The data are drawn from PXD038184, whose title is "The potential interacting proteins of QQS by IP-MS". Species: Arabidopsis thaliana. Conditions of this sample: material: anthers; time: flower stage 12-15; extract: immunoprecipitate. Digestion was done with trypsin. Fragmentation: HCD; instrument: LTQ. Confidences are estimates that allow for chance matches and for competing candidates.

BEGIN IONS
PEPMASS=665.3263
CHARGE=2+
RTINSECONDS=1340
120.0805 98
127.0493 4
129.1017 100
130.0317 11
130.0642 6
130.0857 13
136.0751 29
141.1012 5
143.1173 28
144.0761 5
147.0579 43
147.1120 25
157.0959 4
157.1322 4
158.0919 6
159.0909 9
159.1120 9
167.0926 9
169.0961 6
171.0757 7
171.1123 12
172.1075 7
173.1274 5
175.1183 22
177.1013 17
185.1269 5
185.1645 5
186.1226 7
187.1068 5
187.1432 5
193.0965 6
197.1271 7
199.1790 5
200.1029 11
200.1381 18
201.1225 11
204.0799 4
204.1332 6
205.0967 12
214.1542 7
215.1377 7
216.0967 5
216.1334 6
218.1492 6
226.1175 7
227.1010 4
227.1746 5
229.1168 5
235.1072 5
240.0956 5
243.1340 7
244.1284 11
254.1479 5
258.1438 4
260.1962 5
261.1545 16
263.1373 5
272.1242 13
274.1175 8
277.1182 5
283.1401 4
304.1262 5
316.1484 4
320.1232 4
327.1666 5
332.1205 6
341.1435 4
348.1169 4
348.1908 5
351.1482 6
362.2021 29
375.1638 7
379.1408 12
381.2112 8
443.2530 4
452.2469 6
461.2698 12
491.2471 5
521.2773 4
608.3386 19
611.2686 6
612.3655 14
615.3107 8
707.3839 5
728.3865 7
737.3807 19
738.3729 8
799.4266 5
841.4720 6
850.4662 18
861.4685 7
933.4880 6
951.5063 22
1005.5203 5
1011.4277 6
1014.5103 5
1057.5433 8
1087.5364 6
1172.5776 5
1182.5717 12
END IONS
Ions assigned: y1 (147.1120), y2 (261.1545), y3 (362.2021), y4 (461.2698), y5 (608.3386), y6 (737.3807), y7 (850.4662), y8 (951.5063), y10 (1182.5717), b2 (205.0967), b3 (379.1408), y1-H2O (129.1017), y1-NH3 (130.0857), y2-NH3 (244.1284), a2 (177.1013), a3 (351.1482), FVT internal (348.1908), TLEF internal (491.2471), immonium F (120.0805)
Candidate: FGC[Propionamide]TLEFVTNK, probability 0.90
PTMs: propionamide on C3
Calculated monoisotopic mass: 1328.6435 Da
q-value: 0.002
Precursor neutral mass: 1328.638 Da